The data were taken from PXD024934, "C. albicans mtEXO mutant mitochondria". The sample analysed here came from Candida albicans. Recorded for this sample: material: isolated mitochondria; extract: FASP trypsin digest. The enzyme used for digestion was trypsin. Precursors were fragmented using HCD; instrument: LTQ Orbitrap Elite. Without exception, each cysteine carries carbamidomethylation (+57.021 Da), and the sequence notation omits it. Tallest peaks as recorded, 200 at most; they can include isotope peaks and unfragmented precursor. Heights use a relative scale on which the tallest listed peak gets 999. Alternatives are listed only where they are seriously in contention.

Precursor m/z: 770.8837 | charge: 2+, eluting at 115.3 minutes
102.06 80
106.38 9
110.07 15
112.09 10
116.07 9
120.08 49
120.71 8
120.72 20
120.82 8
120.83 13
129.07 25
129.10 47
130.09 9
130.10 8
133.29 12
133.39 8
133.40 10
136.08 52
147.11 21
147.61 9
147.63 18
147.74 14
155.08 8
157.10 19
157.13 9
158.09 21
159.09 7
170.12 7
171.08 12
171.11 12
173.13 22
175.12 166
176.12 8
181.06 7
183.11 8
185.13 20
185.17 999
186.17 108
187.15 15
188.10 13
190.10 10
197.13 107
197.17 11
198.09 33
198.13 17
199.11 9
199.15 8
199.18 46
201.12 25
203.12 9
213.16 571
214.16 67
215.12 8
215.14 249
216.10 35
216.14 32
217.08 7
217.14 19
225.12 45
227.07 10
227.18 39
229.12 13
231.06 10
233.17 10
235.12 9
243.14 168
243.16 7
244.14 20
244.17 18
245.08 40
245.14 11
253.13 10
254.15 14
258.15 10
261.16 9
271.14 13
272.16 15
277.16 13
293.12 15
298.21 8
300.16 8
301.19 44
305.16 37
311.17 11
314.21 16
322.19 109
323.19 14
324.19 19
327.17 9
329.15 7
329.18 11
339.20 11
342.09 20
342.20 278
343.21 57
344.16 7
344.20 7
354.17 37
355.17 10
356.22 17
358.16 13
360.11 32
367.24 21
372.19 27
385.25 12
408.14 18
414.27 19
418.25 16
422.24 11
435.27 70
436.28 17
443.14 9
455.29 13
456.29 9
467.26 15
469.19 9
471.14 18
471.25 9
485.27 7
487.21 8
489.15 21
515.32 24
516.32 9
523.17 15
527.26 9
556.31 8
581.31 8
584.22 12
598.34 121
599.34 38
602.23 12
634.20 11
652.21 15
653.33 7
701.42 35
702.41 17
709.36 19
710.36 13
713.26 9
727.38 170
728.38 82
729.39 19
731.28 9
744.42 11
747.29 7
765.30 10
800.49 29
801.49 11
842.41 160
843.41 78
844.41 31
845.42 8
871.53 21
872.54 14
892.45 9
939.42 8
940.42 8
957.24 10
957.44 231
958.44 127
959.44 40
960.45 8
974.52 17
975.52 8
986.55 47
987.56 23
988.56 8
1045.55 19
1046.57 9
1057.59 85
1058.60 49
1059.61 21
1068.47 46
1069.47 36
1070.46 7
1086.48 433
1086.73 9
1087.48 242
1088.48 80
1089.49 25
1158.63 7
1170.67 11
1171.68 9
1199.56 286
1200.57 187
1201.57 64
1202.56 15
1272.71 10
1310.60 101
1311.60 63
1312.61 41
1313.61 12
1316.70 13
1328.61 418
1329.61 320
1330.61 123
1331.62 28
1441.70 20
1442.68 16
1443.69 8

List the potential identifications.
{"VIEIEDDEYLFR": "firm"}

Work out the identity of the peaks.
{"102.06": "imm(E)", "112.09": "imm(R-NH3)", "120.08": "imm(F)", "136.08": "imm(Y)", "158.09": "y1-NH3", "175.12": "y1", "176.12": "y1 isotope", "185.17": "a2", "186.17": "a2 isotope", "213.16": "b2", "214.16": "b2 isotope", "215.14": "int(IE-CO)", "216.14": "int(IE-CO) isotope", "217.08": "int(ED-CO)", "225.12": "int(IE-H2O)", "227.07": "int(ED-H2O)", "231.06": "int(DD)", "233.17": "int(LF-CO)", "243.14": "int(IE)", "244.14": "int(IE) isotope", "245.08": "int(ED)", "261.16": "int(LF)", "277.16": "int(YL)", "293.12": "int(EY)", "305.16": "y2-NH3", "314.21": "a3", "322.19": "y2", "323.19": "y2 isotope", "324.19": "b3-H2O", "342.09": "int(EDD-H2O)", "342.20": "b3", "343.21": "b3 isotope", "356.22": "int(IEI)", "358.16": "int(IED)", "360.11": "int(EDD)", "408.14": "int(DEY)", "418.25": "y3-NH3", "435.27": "y3", "436.28": "y3 isotope", "455.29": "b4", "456.29": "b4 isotope", "487.21": "int(EIED)", "489.15": "int(EDDE)", "523.17": "int(DDEY)", "581.31": "y4-NH3", "598.34": "y4", "599.34": "y4 isotope", "709.36": "y5-H2O", "710.36": "y5-H2O isotope", "727.38": "y5", "728.38": "y5 isotope", "729.39": "y5 2nd isotope", "842.41": "y6", "843.41": "y6 isotope", "844.41": "y6 2nd isotope", "845.42": "y6 3rd isotope", "957.44": "y7", "958.44": "y7 isotope", "959.44": "y7 2nd isotope", "960.45": "y7 3rd isotope", "1068.47": "y8-H2O", "1069.47": "y8-H2O isotope", "1086.48": "y8", "1087.48": "y8 isotope", "1088.48": "y8 2nd isotope", "1089.49": "y8 3rd isotope", "1199.56": "y9", "1200.57": "y9 isotope", "1201.57": "y9 2nd isotope", "1310.60": "y10-H2O", "1311.60": "y10-H2O isotope", "1312.61": "y10-H2O 2nd isotope", "1313.61": "y10-H2O 3rd isotope", "1328.61": "y10", "1329.61": "y10 isotope", "1330.61": "y10 2nd isotope", "1331.62": "y10 3rd isotope", "1441.70": "y11"}

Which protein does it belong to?
Uncharacterized protein (CAALFM_C601560WA, Q5A4L1), residues 253 to 264.

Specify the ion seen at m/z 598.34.
Peak at m/z 598.34, assigned y4: the last 4 residues (YLFR), charge 1+.